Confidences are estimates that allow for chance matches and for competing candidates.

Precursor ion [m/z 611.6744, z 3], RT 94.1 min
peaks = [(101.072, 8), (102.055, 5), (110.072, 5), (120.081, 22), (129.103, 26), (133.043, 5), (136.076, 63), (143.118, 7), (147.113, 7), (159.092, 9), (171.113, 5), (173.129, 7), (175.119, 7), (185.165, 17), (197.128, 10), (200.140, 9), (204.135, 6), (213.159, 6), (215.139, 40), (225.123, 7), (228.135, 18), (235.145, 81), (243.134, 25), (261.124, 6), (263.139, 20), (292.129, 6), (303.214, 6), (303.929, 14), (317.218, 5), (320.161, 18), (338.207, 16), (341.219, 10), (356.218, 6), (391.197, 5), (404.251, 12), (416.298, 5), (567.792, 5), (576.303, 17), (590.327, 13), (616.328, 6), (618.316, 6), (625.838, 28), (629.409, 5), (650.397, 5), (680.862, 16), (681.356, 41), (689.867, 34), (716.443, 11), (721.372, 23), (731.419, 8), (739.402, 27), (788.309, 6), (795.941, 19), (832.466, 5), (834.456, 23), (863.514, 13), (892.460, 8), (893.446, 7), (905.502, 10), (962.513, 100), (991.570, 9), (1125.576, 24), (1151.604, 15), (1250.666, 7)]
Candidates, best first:
  ELLVQVC[+57.0215]QFSNVLRK [0.99]
Elemental formula: C81H137N23O23S
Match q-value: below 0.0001
Precursor neutral mass: 1832.001 Da
What each peak is: 147.113 (y(1)); 303.214 (y(2)); 416.298 (y(3)); 629.409 (y(5)); 716.443 (y(6)); 863.514 (y(7)); 991.570 (y(8)); 1151.604 (y(9)); 576.303 (y(9) 2+); 1250.666 (y(10)); 625.838 (y(10) 2+); 689.867 (y(11) 2+); 739.402 (y(12) 2+); 795.941 (y(13) 2+); 243.134 (b(2)); 356.218 (b(3)); 129.103 (y(1)-H2O); 200.140 (y(3)-NH3 2+); 567.792 (y(9)-NH3 2+); 680.862 (y(11)-H2O 2+); 681.356 (y(11)-NH3 2+); 225.123 (b(2)-H2O); 338.207 (b(3)-H2O); 102.055 (a(1)); 215.139 (a(2)); 341.219 (LVQ internal); 101.072 (imm Q); 120.081 (imm F); 133.043 (imm C(cam))

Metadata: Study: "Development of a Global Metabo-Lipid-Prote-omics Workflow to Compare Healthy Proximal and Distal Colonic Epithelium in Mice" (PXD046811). The sample is from Mus musculus. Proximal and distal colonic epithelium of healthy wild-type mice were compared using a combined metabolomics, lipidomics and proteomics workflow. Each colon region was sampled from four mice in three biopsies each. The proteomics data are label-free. The protein sample was treated with trypsin for digestion. Mass spectrometer: Q Exactive HF-X. Fragmentation method: HCD.